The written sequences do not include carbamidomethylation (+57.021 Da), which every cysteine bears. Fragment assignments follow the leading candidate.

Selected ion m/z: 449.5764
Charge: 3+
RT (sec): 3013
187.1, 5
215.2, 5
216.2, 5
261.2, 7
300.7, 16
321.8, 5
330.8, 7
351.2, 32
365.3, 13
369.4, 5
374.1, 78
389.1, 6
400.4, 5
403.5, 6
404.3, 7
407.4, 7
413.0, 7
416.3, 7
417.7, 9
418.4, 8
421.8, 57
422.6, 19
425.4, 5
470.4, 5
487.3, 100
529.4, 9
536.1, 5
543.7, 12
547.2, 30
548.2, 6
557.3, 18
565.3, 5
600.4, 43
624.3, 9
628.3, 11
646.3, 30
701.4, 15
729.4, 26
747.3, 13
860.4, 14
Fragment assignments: 261.2 is y2, 300.7 is y5^2, 351.2 is y6^2, 365.3 is b7-18^2, 374.1 is y3 or b7^2, 421.8 is b8-18^2, 487.3 is y4, 543.7 is b10^2, 547.2 is b5, 548.2 is b5 M+1, 557.3 is y10-18^2, 600.4 is y5, 628.3 is b6-18, 646.3 is b6, 701.4 is y6, 729.4 is b7-18, 747.3 is b7, 860.4 is b8
Match: SQDTDVTLILNK (0.99)
PTMs: none
Chemical formula: C57H99N15O22
Theoretical neutral mass: 1345.7089 Da
Matched intensity: 78%
Cleavages seen: 5 of 11
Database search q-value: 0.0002
Observed mass: 1345.707 Da
Order taken from the database: S1-D5, N11-K12

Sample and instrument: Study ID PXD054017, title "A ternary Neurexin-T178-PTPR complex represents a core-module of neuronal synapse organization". Organisms in this study: Mus musculus and Rattus norvegicus. Conditions of this sample: material: brain membrane fraction; treatment: affinity purification with anti-GBRA1; method: Orbitrap Elite, CID top10. The enzyme used for digestion was trypsin. Fragment masses are of low resolution, good to about 0.5 m/z.